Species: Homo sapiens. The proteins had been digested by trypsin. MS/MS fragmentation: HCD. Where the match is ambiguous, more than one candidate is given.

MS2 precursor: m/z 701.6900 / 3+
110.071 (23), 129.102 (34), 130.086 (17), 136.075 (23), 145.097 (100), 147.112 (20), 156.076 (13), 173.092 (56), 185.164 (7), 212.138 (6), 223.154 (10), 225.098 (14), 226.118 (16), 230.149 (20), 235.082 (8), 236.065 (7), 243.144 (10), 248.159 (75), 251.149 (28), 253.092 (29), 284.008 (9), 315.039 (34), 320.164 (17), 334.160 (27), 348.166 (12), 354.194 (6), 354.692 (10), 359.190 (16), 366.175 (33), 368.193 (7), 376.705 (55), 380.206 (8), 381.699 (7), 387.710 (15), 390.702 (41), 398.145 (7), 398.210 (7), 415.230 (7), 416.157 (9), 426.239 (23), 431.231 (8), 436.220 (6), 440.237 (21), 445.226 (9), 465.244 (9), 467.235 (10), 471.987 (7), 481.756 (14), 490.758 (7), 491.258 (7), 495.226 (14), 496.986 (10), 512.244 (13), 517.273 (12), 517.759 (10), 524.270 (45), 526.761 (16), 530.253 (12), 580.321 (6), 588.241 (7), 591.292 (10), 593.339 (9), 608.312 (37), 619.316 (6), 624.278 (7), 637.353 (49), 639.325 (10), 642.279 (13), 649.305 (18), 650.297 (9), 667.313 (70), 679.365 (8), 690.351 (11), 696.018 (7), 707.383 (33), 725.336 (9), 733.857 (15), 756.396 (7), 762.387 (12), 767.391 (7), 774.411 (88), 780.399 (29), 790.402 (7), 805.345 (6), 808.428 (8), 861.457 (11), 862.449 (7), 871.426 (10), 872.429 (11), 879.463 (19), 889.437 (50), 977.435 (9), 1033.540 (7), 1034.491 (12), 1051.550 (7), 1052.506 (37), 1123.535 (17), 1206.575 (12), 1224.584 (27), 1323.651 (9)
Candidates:
  TANKDHLVTAYN[Deamidated]HLFETK: 90%
Modifications: deamidation on N12; Elemental formula: C94H143N25O30; Bonds covered: 14 of 17; Source protein: Peptidyl-prolyl cis-trans isomerase FKBP3 (FKBP3, Q00688); Species: Homo sapiens; Neutral mass: 2102.048 Da
Ion assignments: imm(H) at 110.071; y1-H2O at 129.102; y1-NH3 at 130.086; imm(Y) at 136.075; a2 at 145.097; y1 at 147.112; b2 at 173.092; internal HL-CO at 223.154; internal DH-CO at 225.098; y2-H2O at 230.149; internal NK at 243.144; y2 at 248.159; internal HL at 251.149; internal DH at 253.092; b6²⁺ at 334.160; y3-H2O at 359.190; internal DHL at 366.175; b7-H2O²⁺ at 381.699; y6²⁺ at 387.710; b7²⁺ at 390.702; b4 at 415.230; internal YN[Deamidated]H at 416.157; b8-H2O²⁺ at 431.231; y7-H2O²⁺ at 436.220; b8²⁺ at 440.237; y7²⁺ at 445.226; internal DHLV at 465.244; b9-H2O²⁺ at 481.756; b9²⁺ at 490.758; b9²⁺ iso1 at 491.258; internal NKDH at 495.226; b5-H2O at 512.244; b10-H2O²⁺ at 517.273; b10-NH3²⁺ at 517.759; y4 at 524.270; b5 at 530.253; y5 at 637.353; b6-H2O at 649.305; b6 at 667.313; p-NH3³⁺ at 696.018; b13-NH3²⁺ at 725.336; b13²⁺ at 733.857; y6-H2O at 756.396; b7-H2O at 762.387; y6 at 774.411; b7 at 780.399; b14²⁺ at 790.402; b8-H2O at 861.457; y7-H2O at 871.426; b8 at 879.463; y7 at 889.437; b10-H2O at 1033.540; y8-H2O at 1034.491; b10 at 1051.550; y8 at 1052.506; y9 at 1123.535; y10-H2O at 1206.575; y10 at 1224.584; y11 at 1323.651